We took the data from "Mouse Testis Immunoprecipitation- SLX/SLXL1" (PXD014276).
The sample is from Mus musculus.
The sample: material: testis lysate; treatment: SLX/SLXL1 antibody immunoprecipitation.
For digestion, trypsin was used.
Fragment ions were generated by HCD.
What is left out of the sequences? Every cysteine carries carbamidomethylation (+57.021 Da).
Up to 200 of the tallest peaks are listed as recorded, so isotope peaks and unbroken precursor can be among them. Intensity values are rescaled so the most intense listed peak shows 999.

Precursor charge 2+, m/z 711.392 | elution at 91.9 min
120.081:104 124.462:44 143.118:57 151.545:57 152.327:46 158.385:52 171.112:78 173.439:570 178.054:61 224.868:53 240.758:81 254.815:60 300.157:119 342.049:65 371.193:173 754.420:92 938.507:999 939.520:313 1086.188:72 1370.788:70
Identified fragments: 754.420 (y7), 938.507 (y9), 171.112 (b2), 300.157 (b3), 371.193 (b4), 143.118 (a2)
Match: GLEALPSPSGQLPR
Confidence in the match: probable
Alternatives: n/a
Modified residues: none | Chemical formula: C62H104N18O20 | Monoisotopic mass: 1420.7674 Da | Bonds covered: 5 of 13 | Protein match: Reproductive homeobox 8 (Rhox8, Q6VSS7) | Precursor neutral mass: 1420.769 Da | Residues the ladder does not order: G1-L2, P6-S7, P8-R14